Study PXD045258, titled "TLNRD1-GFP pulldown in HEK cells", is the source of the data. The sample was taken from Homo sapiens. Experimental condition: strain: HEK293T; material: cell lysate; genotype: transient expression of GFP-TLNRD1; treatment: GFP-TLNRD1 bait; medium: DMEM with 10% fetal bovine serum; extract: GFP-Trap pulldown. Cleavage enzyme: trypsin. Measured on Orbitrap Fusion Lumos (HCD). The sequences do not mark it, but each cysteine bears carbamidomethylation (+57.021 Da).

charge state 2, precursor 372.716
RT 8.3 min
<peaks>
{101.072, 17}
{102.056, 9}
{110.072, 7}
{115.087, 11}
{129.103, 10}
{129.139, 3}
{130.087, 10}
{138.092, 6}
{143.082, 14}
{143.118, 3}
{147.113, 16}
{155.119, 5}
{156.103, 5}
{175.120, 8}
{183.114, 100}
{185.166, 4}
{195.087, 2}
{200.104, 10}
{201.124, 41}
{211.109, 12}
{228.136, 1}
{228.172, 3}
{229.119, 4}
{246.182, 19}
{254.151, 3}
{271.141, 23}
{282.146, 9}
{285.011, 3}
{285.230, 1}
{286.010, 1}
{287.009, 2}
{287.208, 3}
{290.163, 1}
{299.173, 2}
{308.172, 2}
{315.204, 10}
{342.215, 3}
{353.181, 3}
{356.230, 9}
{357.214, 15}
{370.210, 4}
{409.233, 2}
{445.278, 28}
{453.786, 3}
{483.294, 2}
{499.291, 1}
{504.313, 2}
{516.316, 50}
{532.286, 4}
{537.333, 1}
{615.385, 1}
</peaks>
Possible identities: {"EVAAQVK": "near certain, 98%"}
Modified residues: none
Bond coverage: 5 of 6
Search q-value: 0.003
Residues the ladder does not order: A4-Q5
Fragment assignments:
y1: 147.113
y2: 246.182
y4: 445.278
y5: 516.316
y6: 615.385
b2: 229.119
y1-18: 129.103
y1-17: 130.087
y2-18: 228.172
y3-18: 356.230
y3-17: 357.214
y5-17: 499.291
b2-18: 211.109
b3-18: 282.146
b4-18: 353.181
a1: 102.056
a2: 201.124
int. AA-28: 115.087
int. AA: 143.082
int. AQ: 200.104
int. QV: 228.136
int. AAQ: 271.141
int. AQV: 299.173
int. VAAQ: 370.210
Q immonium: 101.072